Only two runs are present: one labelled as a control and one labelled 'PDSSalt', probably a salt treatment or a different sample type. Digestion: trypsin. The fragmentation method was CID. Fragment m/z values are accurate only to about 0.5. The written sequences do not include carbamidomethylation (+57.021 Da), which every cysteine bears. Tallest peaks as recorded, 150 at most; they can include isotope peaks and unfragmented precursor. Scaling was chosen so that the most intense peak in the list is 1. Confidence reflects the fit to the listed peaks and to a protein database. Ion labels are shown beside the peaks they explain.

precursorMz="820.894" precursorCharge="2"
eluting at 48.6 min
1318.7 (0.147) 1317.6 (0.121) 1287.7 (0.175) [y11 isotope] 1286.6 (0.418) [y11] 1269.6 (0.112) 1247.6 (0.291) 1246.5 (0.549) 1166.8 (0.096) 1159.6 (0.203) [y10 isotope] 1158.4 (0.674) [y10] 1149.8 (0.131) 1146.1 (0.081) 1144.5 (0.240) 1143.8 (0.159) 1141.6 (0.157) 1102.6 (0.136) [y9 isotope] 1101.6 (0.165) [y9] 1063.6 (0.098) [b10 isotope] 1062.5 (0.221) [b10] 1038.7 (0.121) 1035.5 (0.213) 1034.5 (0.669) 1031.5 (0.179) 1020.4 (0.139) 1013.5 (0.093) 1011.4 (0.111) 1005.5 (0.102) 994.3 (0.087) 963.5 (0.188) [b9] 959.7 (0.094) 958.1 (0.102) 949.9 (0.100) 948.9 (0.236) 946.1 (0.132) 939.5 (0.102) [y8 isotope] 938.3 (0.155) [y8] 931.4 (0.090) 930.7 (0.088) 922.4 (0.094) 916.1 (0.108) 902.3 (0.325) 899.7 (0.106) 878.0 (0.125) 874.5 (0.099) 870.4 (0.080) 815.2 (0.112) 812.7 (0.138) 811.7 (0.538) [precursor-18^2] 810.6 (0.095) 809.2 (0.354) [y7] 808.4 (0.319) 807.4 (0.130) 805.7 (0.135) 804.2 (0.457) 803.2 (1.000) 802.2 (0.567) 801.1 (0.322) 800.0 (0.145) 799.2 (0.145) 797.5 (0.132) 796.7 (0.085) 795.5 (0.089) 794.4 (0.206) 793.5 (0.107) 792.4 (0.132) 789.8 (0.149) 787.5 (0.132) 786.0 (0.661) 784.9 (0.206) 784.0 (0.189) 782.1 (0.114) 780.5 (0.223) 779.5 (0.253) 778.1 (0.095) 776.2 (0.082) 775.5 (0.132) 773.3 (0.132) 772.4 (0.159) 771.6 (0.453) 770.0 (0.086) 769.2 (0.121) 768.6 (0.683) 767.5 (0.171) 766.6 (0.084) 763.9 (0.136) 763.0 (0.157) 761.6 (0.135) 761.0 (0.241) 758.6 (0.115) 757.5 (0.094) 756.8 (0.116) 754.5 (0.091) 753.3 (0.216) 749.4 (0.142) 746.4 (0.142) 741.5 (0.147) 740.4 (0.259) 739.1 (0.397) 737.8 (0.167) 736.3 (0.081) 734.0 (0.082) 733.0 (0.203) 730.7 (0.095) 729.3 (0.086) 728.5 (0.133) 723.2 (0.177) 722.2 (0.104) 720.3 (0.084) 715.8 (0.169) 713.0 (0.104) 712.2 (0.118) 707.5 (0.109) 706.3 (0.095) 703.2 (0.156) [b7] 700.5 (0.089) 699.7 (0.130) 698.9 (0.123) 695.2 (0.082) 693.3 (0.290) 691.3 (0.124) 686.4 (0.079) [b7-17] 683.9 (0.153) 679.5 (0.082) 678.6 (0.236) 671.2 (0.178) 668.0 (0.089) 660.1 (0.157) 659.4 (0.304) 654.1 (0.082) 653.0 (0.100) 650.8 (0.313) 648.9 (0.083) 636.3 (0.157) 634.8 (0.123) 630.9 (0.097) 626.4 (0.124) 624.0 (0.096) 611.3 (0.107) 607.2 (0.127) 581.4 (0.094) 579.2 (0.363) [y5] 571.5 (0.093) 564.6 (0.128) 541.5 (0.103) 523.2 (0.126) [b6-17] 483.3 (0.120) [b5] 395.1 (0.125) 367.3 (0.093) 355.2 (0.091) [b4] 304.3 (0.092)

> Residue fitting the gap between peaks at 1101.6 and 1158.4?
A residue mass of 57.0, that of glycine (G), matches the observed gap of 56.8.

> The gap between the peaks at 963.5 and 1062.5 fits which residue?
Observed difference: 99.0. Matching residue: valine (V). Residue mass: 99.1.

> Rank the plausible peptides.
LAAVQGYEMVSTDEK
Estimated probability: 99%

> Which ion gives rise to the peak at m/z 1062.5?
You are looking at b10 at m/z 1062.5, which corresponds to the first 10 residues (LAAVQGYEMV), charge 1+.

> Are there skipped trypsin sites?
No.

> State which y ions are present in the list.
y5, y7, y8, y9, y10 and y11.